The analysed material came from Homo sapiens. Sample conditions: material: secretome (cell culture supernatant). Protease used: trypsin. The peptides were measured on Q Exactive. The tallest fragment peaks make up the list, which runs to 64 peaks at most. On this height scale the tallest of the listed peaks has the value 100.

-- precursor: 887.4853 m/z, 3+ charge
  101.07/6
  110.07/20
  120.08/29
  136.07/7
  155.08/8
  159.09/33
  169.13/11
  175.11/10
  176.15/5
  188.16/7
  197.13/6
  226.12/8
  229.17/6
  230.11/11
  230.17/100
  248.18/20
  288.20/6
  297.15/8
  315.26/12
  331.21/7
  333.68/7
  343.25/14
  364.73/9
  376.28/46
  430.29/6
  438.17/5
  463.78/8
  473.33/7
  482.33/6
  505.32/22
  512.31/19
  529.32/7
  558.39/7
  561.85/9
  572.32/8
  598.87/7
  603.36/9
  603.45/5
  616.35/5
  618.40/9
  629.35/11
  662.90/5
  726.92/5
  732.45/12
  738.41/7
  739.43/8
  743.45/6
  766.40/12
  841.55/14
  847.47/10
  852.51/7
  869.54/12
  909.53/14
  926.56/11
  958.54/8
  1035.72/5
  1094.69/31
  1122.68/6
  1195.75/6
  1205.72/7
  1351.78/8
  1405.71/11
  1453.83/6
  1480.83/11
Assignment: (tmt)-LREQLGPVTQEFWDNLEK(tmt), 99%
Formula: C115[13C]8H192N28[15N]2O35; Calculated mass: 2659.4375 Da; Precursor mass error: -1.3 ppm; Matched intensity: 63%; Protein: Apolipoprotein A-I (APOA1, P02647); Position in protein: 84-101; Protein's organism: Homo sapiens; Measured neutral mass: 2659.434 Da
Peak assignments: 120.08 is Imm-F, 159.09 is Imm-W, 197.13 is internal PV, 230.11 is internal TQ, 230.17 is whole tag, 315.26 is a1, 343.25 is b1, 376.28 is y1, 463.78 is b6++, 482.33 is b2-NH3, 505.32 is y2, 512.31 is b7++, 561.85 is b8++, 603.36 is b9-H2O++, 618.40 is y3, 732.45 is y4, 739.43 is b4-NH3, 841.55 is a5, 847.47 is y5, 852.51 is b5-NH3, 869.54 is b5, 909.53 is b6-NH3, 926.56 is b6, 1094.69 is a8, 1122.68 is b8, 1205.72 is b9-H2O, 1351.78 is b10, 1480.83 is b11